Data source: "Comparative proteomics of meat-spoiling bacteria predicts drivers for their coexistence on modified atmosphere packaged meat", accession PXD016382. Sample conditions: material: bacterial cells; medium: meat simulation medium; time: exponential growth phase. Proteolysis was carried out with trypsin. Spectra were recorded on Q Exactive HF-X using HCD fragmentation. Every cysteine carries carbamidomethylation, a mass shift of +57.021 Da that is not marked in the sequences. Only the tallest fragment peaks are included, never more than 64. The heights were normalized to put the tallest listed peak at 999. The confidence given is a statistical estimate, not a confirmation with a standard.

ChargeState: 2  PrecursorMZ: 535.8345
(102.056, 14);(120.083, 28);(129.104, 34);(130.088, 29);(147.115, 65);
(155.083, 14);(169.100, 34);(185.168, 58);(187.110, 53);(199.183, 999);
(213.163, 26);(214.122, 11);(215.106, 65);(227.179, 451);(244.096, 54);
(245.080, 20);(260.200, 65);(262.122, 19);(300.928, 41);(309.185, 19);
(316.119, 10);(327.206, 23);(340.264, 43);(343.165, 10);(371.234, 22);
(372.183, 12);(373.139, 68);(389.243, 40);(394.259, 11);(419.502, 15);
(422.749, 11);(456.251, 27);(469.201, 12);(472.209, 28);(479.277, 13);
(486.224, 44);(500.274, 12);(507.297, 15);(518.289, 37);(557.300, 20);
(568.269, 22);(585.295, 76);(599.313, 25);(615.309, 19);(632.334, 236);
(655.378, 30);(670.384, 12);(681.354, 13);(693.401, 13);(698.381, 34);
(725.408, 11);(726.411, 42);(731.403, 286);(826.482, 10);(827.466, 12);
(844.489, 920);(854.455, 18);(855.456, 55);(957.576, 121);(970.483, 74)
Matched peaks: y1 +K (147.115), y2 +L (260.200), y3 +E (389.243), y4 +E (518.289), y5 +N (632.334), y6 +V (731.403), y7 +L (844.489), y7^2 (422.749), y8 +I (957.576), b2 +II (227.179), b3 +L (340.264), y1-18 (129.104), y1-17 (130.088), y3-18 (371.234), y4-18 (500.274), y5-17 (615.309), y7-18 (826.482), y7-17 (827.466), a2 (199.183), int. LV-28 (185.168), int. LV (213.163), int. VN (214.122), int. NE (244.096), int. LVN (327.206), int. VNE (343.165), int. EEL (372.183), int. NEE (373.139), int. LVNE (456.251), int. VNEE (472.209), int. NEEL (486.224), Imm-E (102.056)
Assignment: IILVNEELK (confident)
Mods: none; Chemical formula: C49H87N11O15; Monoisotopic mass: 1069.6383 Da; Protein match: Glycosyl transferase family 1 domain-containing protein (CNY62_04685, A0A1D2LXV5); Location: 570-578; Observed mass: 1069.654 Da